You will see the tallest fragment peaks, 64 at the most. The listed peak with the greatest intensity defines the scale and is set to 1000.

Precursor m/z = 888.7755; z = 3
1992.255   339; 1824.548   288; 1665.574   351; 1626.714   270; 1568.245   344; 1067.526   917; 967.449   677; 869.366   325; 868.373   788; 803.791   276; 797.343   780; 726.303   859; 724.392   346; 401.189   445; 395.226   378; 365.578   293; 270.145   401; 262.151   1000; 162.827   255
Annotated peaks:
262.15  y2+
726.30  y6+
797.34  y7+
868.37  y8+
967.45  y9+
401.19  b4-H2O+
395.23  LPPS internal
Rank 1: MSVTLPPSLLSELDDVVAAGEYDSR
How sure: tentative

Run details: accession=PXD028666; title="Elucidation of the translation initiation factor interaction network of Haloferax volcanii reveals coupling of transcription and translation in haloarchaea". The specimen is from Haloferax volcanii. The sample: material: cytoplasmic extract, nickel affinity eluate; extract: His6-tag co-affinity isolation, tryptic digest. The proteins underwent trypsin digestion. Measured on LTQ Orbitrap Velos (HCD).